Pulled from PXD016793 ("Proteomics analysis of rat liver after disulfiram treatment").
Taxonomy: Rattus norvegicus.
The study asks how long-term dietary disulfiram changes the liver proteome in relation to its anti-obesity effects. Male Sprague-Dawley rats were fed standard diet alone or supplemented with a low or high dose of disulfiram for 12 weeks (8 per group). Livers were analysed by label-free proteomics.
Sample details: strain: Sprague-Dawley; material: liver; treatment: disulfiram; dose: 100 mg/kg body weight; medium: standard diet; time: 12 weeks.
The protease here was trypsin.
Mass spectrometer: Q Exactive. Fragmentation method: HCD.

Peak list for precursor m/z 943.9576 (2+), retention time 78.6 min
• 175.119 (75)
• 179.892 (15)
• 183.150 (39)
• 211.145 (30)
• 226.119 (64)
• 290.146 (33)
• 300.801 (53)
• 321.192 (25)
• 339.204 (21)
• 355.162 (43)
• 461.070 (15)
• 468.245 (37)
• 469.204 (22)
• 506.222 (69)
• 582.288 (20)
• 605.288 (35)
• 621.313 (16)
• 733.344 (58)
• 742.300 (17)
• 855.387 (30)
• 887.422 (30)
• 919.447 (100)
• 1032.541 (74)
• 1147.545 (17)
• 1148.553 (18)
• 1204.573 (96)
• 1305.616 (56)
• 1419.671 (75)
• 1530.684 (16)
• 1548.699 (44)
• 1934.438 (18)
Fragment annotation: 175.119 (y(1) +R), 290.146 (y(2) +D), 506.222 (y(4) +SE), 605.288 (y(5) +V), 733.344 (y(6) +Q), 919.447 (y(8) +SV), 1032.541 (y(9) +I), 1147.545 (y(10) +D), 1204.573 (y(11) +G), 1305.616 (y(12) +T), 1419.671 (y(13) +N), 1548.699 (y(14) +E), 887.422 (y(16)^2 +PQ), 211.145 (b(2) +LP), 339.204 (b(3) +Q), 468.245 (b(4) +E), 582.288 (b(5) +N), 855.387 (b(8) +TGD), 1530.684 (y(14)-18), 321.192 (b(3)-18), 183.150 (a(2)), 226.119 (internal PQ), 355.162 (internal PQE), 469.204 (internal PQEN), 1148.553 (y(10) iso1)
Sequences that fit:
- LPQENTGDISVQVSEDR (almost certain)
Modified residues: none; Molecular formula: C77H127N23O32; Monoisotopic mass: 1885.9017 Da; Precursor error: -0.6 ppm; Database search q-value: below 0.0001; Protein match: MIA SH3 domain ER export factor 3 (Mia3, A0ABK0LMS4)